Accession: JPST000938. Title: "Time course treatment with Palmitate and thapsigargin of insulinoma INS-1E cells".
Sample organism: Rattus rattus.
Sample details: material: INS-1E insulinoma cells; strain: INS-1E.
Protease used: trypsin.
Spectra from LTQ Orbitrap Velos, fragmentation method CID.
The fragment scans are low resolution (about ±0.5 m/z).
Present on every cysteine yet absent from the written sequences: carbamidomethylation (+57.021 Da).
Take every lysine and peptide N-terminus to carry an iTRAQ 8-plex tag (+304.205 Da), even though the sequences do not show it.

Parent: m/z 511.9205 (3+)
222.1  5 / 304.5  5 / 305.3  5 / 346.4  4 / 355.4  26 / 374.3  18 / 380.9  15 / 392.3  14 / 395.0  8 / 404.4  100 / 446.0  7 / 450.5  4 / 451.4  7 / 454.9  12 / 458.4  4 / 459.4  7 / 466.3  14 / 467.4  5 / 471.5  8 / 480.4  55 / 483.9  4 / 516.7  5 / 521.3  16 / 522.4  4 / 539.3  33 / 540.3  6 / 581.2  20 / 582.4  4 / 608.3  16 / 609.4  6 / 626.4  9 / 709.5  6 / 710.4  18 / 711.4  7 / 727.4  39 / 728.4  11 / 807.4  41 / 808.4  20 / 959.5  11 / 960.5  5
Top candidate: SFSTPEDYQR
P(correct): 99%
PTMs: only the fixed ones
Elemental formula: C60[13C]7H100N17[15N]O23
Mass error: -1.1 ppm
Matched intensity: 65%
Bond coverage: 7 of 9
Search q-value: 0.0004
Protein match: RNA binding motif protein 7 (Rbm7, A0A8I6ACC7)
Location: 215-224
Order not fixed by the main ion series: Y8-R10
Explained peaks: y6^2 at 404.4; y6 at 807.4; b4 at 727.4; b2 at 539.3; y6+i at 808.4; y4 at 581.2; y5 at 710.4; b2-18 at 521.3; b3-18 at 608.3; y3 at 466.3; b1 at 392.3; y7^2 at 454.9; b4+i at 728.4; b3 at 626.4; y5+i at 711.4; b2+i at 540.3; b3-18+i at 609.4; y3+i at 467.4; y4+i at 582.4; b2-18+i at 522.4